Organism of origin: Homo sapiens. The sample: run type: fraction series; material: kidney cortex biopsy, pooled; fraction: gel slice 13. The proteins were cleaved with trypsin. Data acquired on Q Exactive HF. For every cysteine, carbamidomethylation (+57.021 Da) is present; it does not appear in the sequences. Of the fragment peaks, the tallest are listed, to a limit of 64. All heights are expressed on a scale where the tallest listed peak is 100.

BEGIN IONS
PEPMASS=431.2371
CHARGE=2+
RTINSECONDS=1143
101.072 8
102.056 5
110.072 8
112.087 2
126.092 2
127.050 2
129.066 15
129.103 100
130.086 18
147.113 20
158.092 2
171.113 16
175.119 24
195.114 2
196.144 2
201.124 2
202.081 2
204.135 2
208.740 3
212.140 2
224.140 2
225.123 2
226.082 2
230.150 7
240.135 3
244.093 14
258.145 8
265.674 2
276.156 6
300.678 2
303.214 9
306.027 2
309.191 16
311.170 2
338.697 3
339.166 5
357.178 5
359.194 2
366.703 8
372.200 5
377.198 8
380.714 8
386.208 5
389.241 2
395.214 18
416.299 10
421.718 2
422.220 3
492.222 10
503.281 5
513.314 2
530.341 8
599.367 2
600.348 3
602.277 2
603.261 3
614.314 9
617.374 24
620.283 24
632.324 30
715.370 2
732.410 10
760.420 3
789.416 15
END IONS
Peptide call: TKENLEK (prob. 0.99)
Monoisotopic mass: 860.4603 Da; Error: -0.8 ppm; Intensity explained: 44%; Cleavages seen: 6 of 6; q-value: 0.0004; Taxon: Homo sapiens
Fragment ions: {"y1-18": 129.103, "y5": 632.324, "y1": 147.113, "y1-17": 130.086, "y5-18": 614.314, "y2-18": 258.145, "y6^2+": 380.714, "b2": 230.150, "y2": 276.156, "y4": 503.281, "y6-17^2+": 372.200, "internal-ENL": 357.178, "internal-ENL-18": 339.166, "imm(E)": 102.056, "y6": 760.420, "b6": 715.370, "y3": 389.241, "b3": 359.194, "b2-18": 212.140}